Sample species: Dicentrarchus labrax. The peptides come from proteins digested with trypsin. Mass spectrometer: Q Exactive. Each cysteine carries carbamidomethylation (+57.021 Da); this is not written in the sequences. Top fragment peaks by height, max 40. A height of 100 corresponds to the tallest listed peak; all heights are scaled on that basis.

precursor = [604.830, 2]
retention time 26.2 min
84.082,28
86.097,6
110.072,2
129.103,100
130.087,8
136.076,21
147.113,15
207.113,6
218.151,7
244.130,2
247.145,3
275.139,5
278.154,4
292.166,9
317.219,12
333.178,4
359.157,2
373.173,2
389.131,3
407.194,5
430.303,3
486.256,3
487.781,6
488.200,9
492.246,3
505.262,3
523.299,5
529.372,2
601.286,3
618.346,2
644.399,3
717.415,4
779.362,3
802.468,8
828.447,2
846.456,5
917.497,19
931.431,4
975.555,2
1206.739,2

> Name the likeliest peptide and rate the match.
YKDSADVIVAK [99%]

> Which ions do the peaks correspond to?
147.113 y1; 218.151 y2; 317.219 y3; 430.303 y4; 529.372 y5; 644.399 y6; 802.468 y8; 917.497 y9; 523.299 y10²⁺; 292.166 b2; 407.194 b3; 779.362 b7; 129.103 y1-H2O; 130.087 y1-NH3; 275.139 b2-NH3; 373.173 int. SADV; 389.131 int. DSAD; 84.082 K-NH3 immonium; 86.097 L/I immonium; 136.076 Y immonium

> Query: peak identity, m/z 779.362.
Assignment for m/z 779.362: b7, i.e. the first 7 residues (YKDSADV), charge 1+.

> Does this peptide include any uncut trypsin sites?
Missed cleavage count: 1; located after K2.

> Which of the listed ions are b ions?
b2, b3 and b7.

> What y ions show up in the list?
y1, y2, y3, y4, y5, y6, y8, y9 and y10.